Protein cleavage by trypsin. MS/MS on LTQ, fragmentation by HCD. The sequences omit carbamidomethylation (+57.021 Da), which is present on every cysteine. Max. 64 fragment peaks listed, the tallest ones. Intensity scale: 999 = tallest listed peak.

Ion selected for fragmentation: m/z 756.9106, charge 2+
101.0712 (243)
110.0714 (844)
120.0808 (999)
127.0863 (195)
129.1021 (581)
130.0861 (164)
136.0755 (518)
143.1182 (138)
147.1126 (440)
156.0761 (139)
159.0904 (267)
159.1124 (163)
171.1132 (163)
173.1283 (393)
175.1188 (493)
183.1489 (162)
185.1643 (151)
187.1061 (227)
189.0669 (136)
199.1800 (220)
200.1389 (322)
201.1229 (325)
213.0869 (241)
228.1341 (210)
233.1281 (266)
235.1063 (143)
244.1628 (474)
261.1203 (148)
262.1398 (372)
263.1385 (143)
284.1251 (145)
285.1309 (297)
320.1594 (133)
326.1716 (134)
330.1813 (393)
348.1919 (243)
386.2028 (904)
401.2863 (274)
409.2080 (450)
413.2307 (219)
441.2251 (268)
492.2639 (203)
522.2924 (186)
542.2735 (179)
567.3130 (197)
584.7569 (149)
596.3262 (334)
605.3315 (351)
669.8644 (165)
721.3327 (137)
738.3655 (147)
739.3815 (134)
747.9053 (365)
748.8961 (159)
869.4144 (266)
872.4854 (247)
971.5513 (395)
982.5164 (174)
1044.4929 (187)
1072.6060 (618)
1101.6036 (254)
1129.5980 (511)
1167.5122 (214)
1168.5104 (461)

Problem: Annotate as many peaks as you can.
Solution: y1 at 175.1188; y3 at 401.2863; y7 at 872.4854; y8 at 971.5513; y9 at 1072.6060; y10²⁺ at 605.3315; b4 at 441.2251; b5 at 542.2735; b12²⁺ at 669.8644; y10-H2O²⁺ at 596.3262; a2 at 129.1021; a4 at 413.2307; prec-H2O²⁺ at 747.9053; imm(Q) at 101.0712; imm(H) at 110.0714; imm(F) at 120.0808

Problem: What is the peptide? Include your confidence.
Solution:
1) GVFHTVEQVDIIR - 99%

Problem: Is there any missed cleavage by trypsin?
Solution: Missed cleavages: none.

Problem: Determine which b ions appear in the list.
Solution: b4, b5 and b12.